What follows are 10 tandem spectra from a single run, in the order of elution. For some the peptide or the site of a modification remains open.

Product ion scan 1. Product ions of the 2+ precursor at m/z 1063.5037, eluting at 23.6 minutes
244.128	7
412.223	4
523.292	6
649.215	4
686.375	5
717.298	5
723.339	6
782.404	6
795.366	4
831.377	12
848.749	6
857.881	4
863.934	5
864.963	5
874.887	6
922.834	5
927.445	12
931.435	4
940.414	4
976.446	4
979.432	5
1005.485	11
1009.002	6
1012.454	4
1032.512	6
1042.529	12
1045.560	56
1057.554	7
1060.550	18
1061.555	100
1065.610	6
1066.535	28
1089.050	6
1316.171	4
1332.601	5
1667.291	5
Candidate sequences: not identified

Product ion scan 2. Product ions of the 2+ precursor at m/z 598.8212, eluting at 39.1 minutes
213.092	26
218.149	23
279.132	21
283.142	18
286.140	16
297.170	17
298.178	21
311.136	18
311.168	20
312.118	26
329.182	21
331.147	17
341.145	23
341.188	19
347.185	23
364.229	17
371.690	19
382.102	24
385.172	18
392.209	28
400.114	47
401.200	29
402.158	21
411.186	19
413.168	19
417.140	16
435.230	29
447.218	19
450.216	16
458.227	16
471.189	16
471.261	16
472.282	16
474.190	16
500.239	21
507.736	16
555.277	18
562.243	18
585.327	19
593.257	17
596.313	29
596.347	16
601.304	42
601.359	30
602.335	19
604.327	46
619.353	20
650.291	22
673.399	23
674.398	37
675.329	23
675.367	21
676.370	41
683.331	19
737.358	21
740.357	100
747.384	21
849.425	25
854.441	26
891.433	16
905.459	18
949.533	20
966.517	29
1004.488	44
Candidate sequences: unassigned

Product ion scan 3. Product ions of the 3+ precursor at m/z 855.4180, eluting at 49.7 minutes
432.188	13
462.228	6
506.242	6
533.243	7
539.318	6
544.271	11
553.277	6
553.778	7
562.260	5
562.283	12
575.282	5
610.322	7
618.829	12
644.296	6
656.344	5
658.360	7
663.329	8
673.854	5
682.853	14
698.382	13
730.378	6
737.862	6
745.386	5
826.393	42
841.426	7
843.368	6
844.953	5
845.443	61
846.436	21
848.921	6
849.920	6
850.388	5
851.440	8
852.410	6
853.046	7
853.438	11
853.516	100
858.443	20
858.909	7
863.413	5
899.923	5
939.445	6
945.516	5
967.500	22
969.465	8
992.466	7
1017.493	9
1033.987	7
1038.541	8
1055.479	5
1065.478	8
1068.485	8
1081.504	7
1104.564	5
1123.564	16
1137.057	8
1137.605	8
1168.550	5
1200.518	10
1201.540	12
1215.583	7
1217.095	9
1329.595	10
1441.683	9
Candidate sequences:
#1 ASVRGGGSLHNSLKEFEHFM(ox)MTL, outside chance, 30%
#2 ASVRGGGSLHNSLKEFEHFMM(ox)TL, outside chance, 30%
The doubt is over which residue is modified.
Identified fragments (best match): 553.277: b12-18^2, 553.778: b12-17^2, 562.283: b12^2, 610.322: b13-17^2, 618.829: b13^2, 1123.564: b12, 1200.518: y9, 1217.095: b22^2, 1441.683: y11

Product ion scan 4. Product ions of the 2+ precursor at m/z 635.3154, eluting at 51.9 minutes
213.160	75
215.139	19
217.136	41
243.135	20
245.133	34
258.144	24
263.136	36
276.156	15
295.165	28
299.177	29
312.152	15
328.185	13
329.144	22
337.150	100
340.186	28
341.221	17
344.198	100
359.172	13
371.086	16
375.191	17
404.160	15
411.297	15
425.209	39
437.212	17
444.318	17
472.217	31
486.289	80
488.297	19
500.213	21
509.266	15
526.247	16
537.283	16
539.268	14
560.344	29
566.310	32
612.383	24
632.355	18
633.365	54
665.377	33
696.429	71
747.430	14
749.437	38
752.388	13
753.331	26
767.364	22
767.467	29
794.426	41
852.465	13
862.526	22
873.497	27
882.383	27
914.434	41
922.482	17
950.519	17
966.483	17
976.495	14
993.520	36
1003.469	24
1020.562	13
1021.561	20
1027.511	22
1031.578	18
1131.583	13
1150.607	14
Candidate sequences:
#1 EFAQEVFIMR, favoured, 70%
Identified fragments: 566.310: y4, 665.377: y5, 794.426: y6, 922.482: y7, 976.495: y8-17, 993.520: y8

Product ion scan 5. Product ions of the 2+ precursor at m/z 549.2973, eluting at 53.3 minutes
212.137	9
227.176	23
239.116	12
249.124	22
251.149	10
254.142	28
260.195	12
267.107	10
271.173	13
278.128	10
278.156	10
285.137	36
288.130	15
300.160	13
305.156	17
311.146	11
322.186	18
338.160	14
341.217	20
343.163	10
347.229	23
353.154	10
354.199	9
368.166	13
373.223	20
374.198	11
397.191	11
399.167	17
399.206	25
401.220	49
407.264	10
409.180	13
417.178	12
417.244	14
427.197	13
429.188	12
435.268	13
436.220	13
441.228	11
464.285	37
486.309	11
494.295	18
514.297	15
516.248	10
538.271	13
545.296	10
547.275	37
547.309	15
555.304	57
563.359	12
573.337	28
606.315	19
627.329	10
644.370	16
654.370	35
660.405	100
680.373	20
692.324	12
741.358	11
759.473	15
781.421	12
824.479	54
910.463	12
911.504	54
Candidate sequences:
#1 WSGLVPWPR, favoured, 70%
Identified fragments: 278.156: y4^2, 441.228: y3-17, 555.304: y4, 654.370: y5, 824.479: y7, 911.504: y8

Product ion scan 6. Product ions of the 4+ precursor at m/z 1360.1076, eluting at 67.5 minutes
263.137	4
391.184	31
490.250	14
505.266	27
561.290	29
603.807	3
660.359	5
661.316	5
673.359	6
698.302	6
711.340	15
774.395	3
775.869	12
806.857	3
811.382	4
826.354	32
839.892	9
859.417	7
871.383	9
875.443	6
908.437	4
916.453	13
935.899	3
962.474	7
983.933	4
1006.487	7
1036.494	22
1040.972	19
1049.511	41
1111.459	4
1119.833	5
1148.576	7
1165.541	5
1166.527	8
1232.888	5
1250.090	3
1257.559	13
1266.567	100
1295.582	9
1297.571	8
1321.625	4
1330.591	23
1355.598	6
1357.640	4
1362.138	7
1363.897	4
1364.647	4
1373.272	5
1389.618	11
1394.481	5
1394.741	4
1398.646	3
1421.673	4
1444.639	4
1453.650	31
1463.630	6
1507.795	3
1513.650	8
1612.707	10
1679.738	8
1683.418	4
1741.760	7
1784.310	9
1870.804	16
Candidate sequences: no reliable match

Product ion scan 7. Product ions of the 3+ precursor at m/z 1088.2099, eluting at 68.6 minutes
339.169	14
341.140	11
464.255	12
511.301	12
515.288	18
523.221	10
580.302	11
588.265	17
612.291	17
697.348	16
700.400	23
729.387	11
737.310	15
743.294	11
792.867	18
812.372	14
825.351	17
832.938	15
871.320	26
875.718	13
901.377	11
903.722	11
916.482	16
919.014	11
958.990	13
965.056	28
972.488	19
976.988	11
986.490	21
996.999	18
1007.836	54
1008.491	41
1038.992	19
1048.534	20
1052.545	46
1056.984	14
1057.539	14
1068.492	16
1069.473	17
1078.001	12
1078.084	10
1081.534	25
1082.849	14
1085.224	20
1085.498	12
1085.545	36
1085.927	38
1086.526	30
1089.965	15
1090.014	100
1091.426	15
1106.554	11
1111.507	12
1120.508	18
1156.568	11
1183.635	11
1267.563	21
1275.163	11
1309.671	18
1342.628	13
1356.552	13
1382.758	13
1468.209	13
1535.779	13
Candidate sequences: unassigned

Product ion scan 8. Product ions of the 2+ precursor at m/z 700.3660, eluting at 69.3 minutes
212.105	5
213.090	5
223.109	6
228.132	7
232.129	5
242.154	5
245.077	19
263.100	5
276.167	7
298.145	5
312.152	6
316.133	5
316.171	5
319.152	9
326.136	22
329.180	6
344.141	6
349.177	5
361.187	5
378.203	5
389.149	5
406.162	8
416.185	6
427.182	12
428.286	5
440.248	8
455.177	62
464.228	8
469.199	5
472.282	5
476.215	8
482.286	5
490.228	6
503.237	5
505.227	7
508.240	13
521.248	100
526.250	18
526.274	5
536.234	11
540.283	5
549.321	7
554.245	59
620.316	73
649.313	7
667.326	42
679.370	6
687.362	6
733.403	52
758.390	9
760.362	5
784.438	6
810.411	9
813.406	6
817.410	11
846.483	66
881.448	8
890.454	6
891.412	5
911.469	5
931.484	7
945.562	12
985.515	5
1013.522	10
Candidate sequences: no reliable match

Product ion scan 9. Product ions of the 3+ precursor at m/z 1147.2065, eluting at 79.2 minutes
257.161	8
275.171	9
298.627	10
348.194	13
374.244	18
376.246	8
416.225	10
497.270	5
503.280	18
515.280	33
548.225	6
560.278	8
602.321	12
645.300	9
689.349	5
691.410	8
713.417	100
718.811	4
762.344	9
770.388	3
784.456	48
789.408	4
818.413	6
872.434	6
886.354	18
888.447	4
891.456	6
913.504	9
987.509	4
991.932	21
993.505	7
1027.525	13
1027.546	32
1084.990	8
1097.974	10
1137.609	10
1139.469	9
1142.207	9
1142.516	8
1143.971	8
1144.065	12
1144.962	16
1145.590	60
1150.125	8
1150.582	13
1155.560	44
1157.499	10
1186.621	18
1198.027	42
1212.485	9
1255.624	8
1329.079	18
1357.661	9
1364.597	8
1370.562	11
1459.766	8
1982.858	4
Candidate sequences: not identified

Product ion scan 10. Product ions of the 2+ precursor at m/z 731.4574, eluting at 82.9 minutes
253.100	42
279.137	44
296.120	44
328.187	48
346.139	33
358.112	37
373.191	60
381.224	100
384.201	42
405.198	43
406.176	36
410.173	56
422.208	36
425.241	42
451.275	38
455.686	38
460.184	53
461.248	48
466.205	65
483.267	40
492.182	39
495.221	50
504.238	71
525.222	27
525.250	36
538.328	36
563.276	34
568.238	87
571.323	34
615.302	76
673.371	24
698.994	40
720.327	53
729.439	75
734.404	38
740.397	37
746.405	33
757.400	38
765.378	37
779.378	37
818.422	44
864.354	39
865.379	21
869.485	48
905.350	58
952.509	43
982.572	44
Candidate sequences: not identified

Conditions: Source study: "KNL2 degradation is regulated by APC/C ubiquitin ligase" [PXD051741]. The sample was prepared from Arabidopsis thaliana. Experimental condition: extract: IgG bead affinity purification, in-gel tryptic digest. The protease here was trypsin. MS/MS acquired on maXis.